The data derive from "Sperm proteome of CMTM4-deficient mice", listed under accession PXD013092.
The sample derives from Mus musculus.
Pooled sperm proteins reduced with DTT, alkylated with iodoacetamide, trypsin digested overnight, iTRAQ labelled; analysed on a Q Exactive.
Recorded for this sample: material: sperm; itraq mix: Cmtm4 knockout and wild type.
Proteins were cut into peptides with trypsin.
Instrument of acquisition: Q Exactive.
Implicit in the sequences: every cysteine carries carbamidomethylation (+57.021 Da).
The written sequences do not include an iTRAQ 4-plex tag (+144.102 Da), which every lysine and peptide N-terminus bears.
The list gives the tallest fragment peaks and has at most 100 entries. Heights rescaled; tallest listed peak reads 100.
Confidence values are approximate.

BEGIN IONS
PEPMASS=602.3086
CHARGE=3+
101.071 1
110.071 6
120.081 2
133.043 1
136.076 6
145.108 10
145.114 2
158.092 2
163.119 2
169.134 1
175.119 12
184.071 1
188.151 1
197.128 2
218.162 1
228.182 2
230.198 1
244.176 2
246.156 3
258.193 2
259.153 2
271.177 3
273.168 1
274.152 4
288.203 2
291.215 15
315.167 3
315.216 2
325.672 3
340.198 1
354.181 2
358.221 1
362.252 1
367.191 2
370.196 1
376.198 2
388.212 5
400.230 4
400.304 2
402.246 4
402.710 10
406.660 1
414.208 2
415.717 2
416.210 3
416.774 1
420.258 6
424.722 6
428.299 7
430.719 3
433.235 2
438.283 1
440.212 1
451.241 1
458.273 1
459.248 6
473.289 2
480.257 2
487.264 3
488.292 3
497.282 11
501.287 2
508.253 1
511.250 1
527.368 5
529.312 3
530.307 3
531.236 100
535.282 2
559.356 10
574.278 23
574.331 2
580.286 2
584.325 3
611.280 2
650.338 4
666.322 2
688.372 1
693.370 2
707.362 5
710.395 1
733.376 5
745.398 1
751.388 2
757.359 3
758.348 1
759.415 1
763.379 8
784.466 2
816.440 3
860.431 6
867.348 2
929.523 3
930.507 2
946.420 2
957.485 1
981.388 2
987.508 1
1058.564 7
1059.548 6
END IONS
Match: RSFDTPPPPMDEK
Probability: 99%
PTMs: only the fixed ones | Molecular formula: C74[13C]6H125N19[15N]2O24S | Precursor mass error: -1.6 ppm | Backbone bonds with an ion: 9 of 12 | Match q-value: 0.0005 | Protein: Phosphoglycerate mutase 2 (Pgam2, O70250) | Protein's organism: Mus musculus
Peak assignments: 120.081 immonium F, 145.108 whole tag, 259.153 b3-H2O++, 291.215 y1, 325.672 b4++, 367.191 b5-H2O++, 376.198 b5++, 402.246 y2-H2O, 415.717 b6-H2O++, 416.210 b6-NH3++, 420.258 y2, 424.722 b6++, 430.719 y6++, 535.282 y3, 650.338 b4, 666.322 y4, 733.376 b5-H2O, 751.388 b5, 763.379 y5, 860.431 y6, 957.485 y7